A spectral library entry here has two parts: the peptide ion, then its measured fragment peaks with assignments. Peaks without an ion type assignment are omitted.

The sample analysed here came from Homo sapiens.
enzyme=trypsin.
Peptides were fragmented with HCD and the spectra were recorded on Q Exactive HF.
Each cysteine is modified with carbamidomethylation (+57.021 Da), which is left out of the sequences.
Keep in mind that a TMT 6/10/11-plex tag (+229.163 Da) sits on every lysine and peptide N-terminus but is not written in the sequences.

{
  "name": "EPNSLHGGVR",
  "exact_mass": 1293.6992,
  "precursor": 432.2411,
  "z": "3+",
  "masses": [110.072, 112.087, 158.092, 175.119, 195.088, 230.170, 263.148, 331.218, 351.177, 359.213, 371.204, 388.230, 456.265, 525.289, 542.314, 570.309, 629.346, 639.330, 657.340],
  "heights": [999, 59, 154, 372, 106, 797, 198, 139, 68, 517, 100, 539, 82, 360, 73, 321, 207, 108, 282],
  "label": ["immonium H", "immonium R-NH3", "y1-NH3", "y1", "int. HG", "intact tag", "y5 2+", "a1", "int. HGGV", "b1", "y4-NH3", "y4", "b2", "y5", "a3", "b3", "a4", "b4-H2O", "b4"]
}
Estimated probability: 99%

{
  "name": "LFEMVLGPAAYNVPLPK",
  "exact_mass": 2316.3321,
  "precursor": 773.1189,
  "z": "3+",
  "masses": [136.076, 141.102, 155.081, 169.097, 183.149, 186.124, 207.113, 211.144, 214.118, 226.119, 230.170, 235.108, 237.168, 240.134, 278.114, 297.156, 315.259, 343.254, 376.276, 377.182, 473.328, 490.323, 586.413, 591.371, 619.365, 683.465, 722.411, 750.405, 821.479, 849.474, 962.558, 1019.580, 1187.669],
  "heights": [120, 53, 91, 95, 132, 25, 30, 48, 22, 84, 211, 22, 28, 63, 49, 24, 36, 94, 132, 20, 999, 58, 46, 29, 251, 273, 44, 416, 64, 412, 203, 305, 22],
  "label": ["immonium Y", "int. PA-CO", "int. GP", "int. PA", "int. PL-CO", "int. NV-CO", "int. AY-CO", "int. PL", "int. NV", "int. GPA", "intact tag", "int. AY", "y2 2+", "int. PAA", "int. YN", "int. GPAA", "a1", "b1", "y1", "int. YNV", "y2", "b2", "y3", "a3", "b3", "y4", "a4", "b4", "a5", "b5", "b6", "b7", "b9"]
}
Estimated probability: 99%

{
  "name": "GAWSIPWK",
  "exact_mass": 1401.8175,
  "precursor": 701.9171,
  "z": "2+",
  "masses": [159.092, 230.170, 256.144, 259.197, 284.140, 287.191, 330.234, 358.229, 376.276, 516.314, 544.309, 562.356, 603.346, 613.330, 631.340, 659.408, 716.430, 726.414, 744.424, 772.494, 859.524],
  "heights": [93, 745, 62, 64, 51, 205, 240, 379, 513, 200, 367, 160, 252, 291, 968, 999, 237, 81, 235, 64, 47],
  "label": ["immonium W", "intact tag", "int. PW-CO", "a1", "int. PW", "b1", "a2", "b2", "y1", "a3", "b3", "y2", "a4", "b4-H2O", "b4", "y3", "a5", "b5-H2O", "b5", "y4", "y5"]
}
Estimated probability: 99%

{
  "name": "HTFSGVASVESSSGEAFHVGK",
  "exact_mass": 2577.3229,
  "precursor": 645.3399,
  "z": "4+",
  "masses": [110.072, 120.081, 145.061, 159.113, 187.108, 209.140, 230.170, 237.135, 258.109, 285.135, 335.217, 342.688, 351.694, 356.172, 367.229, 371.199, 380.204, 429.739, 433.298, 465.257, 468.279, 499.768, 532.369, 615.349, 667.851, 669.427, 702.380, 741.390, 759.401, 816.496, 830.476, 858.470, 887.532, 929.508, 998.528],
  "heights": [364, 360, 92, 339, 122, 124, 231, 100, 93, 140, 198, 159, 106, 91, 126, 393, 533, 209, 990, 102, 222, 204, 813, 193, 87, 558, 210, 158, 999, 210, 164, 278, 130, 113, 197],
  "label": ["immonium H", "immonium F", "int. SG", "int. SV-CO", "int. SV", "int. HV-CO", "intact tag", "int. HV", "int. GEA", "int. FH", "y4 2+", "b4-H2O 2+", "b4 2+", "int. AFH", "b1", "b5-H2O 2+", "b5 2+", "b6 2+", "y2", "b7 2+", "b2", "b8-H2O 2+", "y3", "b3", "y11 2+", "y4", "b4", "b5-H2O", "b5", "y5", "a6", "b6", "y6", "b7", "b8-H2O"]
}
Estimated probability: 99%

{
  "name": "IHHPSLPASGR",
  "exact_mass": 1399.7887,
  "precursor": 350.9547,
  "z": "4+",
  "masses": [110.072, 112.087, 157.097, 158.092, 167.082, 175.119, 185.092, 215.114, 230.170, 232.140, 235.119, 302.146, 309.190, 315.259, 319.172, 343.254, 372.199, 390.210, 392.227, 401.232, 448.768, 452.318, 480.313, 487.262, 589.378, 617.372],
  "heights": [995, 92, 102, 270, 170, 325, 98, 104, 456, 106, 76, 71, 364, 136, 530, 329, 70, 356, 482, 181, 72, 151, 999, 104, 131, 362],
  "label": ["immonium H", "immonium R-NH3", "int. PS-CO", "y1-NH3", "int. PS-H2O", "y1", "int. PS", "y2-NH3", "intact tag", "y2", "int. HP", "y3-NH3", "b3 2+", "a1", "y3", "b1", "y4-H2O", "y4", "b5-H2O 2+", "b5 2+", "b6-H2O 2+", "a2", "b2", "y5", "a3", "b3"]
}
Estimated probability: 99%

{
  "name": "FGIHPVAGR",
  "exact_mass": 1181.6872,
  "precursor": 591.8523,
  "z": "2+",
  "masses": [110.072, 158.092, 169.134, 175.119, 197.128, 230.170, 235.119, 268.165, 286.151, 303.177, 308.172, 342.705, 349.244, 377.239, 434.260, 482.272, 499.299, 519.349, 547.344, 636.357, 656.409, 684.403, 806.462],
  "heights": [841, 202, 444, 545, 244, 999, 170, 155, 172, 123, 104, 346, 136, 181, 576, 182, 519, 436, 818, 171, 292, 574, 209],
  "label": ["immonium H", "y1-NH3", "int. PV-CO", "y1", "int. PV", "intact tag", "int. HP", "int. PVA", "y3-NH3", "y3", "int. GIH", "b4 2+", "a1", "b1", "b2", "y5-NH3", "y5", "a3", "b3", "y6", "a4", "b4", "y8"]
}
Estimated probability: 99%